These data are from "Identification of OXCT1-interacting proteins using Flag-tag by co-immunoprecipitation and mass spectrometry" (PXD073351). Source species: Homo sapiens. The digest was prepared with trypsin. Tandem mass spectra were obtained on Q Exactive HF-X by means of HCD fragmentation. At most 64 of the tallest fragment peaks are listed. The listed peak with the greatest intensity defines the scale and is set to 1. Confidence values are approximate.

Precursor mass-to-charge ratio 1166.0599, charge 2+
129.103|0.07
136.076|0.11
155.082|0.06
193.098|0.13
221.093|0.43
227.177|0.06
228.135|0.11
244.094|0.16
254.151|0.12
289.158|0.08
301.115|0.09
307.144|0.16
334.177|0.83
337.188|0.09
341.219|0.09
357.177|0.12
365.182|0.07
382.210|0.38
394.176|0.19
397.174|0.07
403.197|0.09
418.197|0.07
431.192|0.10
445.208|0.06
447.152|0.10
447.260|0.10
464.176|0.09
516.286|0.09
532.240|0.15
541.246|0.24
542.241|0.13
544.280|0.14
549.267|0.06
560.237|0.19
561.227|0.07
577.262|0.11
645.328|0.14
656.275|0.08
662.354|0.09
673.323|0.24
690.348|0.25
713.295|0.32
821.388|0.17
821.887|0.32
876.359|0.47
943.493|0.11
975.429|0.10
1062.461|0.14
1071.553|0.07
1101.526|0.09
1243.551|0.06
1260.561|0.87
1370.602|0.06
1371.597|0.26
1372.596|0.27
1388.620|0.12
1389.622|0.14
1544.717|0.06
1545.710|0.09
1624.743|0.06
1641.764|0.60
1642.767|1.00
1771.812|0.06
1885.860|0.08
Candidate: GYLLNEPGVQPTSVYGDFSC[+57.0215]K (99%)
Mods: carbamidomethylation on C20
Calculated monoisotopic mass: 2330.0889 Da
Error: +7.0 ppm
Share of listed intensity explained: 81%
Backbone bonds with an ion: 15 of 20
Source protein: Interferon regulatory factor 1 (IRF1, P10914)
Precursor neutral mass: 2330.105 Da
Stretches of unproven order: G1-Y2, N5-E6, G8-V9, P11-T12, C20-K21
Ions assigned:
y1-H2O	129.103
immonium Y	136.076
PG internal	155.082
a2	193.098
b2	221.093
LL internal	227.177
LN internal	228.135
NE internal	244.094
PGV internal	254.151
y2	307.144
b3	334.177
LLN internal	341.219
LNE internal	357.177
PGVQ internal	382.210
y3	394.176
b4	447.260
y4	541.246
b5-NH3	544.280
y5	656.275
a6	662.354
b6-NH3	673.323
b6	690.348
y6	713.295
y15²⁺	821.388
y15²⁺ iso1	821.887
y7	876.359
b9	943.493
y8	975.429
y9	1062.461
b10	1071.553
y11	1260.561
y12-H2O	1370.602
y12-NH3	1371.597
y12-NH3 iso1	1372.596
y12	1388.620
y12 iso1	1389.622
y14	1544.717
y14 iso1	1545.710
y15-NH3	1624.743
y15	1641.764
y15 iso1	1642.767